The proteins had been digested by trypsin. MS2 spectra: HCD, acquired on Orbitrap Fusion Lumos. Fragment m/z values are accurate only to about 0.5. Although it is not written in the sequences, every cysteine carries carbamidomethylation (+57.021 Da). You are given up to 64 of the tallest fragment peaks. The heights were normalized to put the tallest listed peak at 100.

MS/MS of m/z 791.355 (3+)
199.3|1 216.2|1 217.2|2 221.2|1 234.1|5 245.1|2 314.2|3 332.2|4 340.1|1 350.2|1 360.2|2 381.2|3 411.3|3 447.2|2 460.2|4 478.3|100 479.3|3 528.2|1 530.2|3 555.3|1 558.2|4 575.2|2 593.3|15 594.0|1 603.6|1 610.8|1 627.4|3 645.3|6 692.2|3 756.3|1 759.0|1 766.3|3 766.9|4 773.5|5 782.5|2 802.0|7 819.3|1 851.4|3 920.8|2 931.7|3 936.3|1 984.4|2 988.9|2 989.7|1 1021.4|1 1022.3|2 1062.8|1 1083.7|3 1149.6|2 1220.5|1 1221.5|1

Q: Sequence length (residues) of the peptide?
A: Peptide length = 19 residues.

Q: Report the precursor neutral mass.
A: 2371.043 Da, from (m/z − 1.00728) × 3.

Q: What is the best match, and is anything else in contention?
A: FTM(ox)DCVAPTIHVYEHHENR (99%)

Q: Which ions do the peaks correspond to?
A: 692.2 -> y5 | 411.3 -> y6²⁺ | 1083.7 -> y8 | 766.3 -> y12²⁺ | 802.0 -> y13²⁺ | 851.4 -> y14²⁺ | 931.7 -> y15²⁺ | 988.9 -> y16²⁺ | 645.3 -> b11²⁺

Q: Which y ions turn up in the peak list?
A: y5, y6, y8, y12, y13, y14, y15 and y16.

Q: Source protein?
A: ER membrane protein complex subunit 8 (EMC8, O43402, Homo sapiens), residues 132 to 150.

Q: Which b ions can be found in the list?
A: b11.

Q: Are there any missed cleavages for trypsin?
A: Missed sites: 0.